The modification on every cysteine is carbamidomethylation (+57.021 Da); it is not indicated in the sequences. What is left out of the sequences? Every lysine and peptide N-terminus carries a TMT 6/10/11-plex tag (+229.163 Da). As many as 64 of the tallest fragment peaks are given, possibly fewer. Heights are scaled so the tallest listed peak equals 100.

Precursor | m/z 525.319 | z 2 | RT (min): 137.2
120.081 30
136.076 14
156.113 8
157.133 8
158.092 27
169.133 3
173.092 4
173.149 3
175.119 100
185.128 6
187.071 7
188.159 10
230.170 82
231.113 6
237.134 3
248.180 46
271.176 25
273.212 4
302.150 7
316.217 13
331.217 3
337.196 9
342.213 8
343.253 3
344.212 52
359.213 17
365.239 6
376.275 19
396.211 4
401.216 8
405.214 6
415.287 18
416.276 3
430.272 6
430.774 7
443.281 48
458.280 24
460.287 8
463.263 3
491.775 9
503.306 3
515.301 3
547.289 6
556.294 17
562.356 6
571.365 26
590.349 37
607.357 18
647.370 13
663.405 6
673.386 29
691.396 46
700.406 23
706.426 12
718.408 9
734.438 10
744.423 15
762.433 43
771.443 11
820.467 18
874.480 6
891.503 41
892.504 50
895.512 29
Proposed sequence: NVFTALR (prob. 99%)
Modified residues: only the fixed ones; Chemical formula: C45[13C]4H81N12[15N]O12; Share of listed intensity explained: 57%; Cleavages seen: 6 of 6; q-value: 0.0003; Observed mass: 1048.623 Da; Residues the ladder does not order: none
Assigned peaks:
| m/z | ion |
|---|---|
| 120.081 | imm(F) |
| 157.133 | int(AL-CO) |
| 158.092 | y(1)-NH3 |
| 173.092 | int(TA) |
| 175.119 | y(1) |
| 185.128 | int(AL) |
| 230.170 | whole tag |
| 271.176 | y(2)-NH3 |
| 316.217 | a(1) |
| 342.213 | y(3)-NH3 |
| 344.212 | b(1) |
| 415.287 | a(2) |
| 443.281 | b(2) |
| 460.287 | y(4) |
| 562.356 | a(3) |
| 590.349 | b(3) |
| 607.357 | y(5) |
| 663.405 | a(4) |
| 673.386 | b(4)-H2O |
| 691.396 | b(4) |
| 706.426 | y(6) |
| 734.438 | a(5) |
| 744.423 | b(5)-H2O |
| 762.433 | b(5) |

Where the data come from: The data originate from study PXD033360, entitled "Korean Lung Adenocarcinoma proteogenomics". The sample is from Homo sapiens. The sample: material: lung tissue; clinical group: never-smoker lung adenocarcinoma without EGFR or ALK alteration; extract: tryptic peptides, high-pH reversed-phase fraction, global proteome; fraction: 20. Protein digestion was performed with trypsin. Tandem mass spectra were obtained on Q Exactive by means of HCD fragmentation.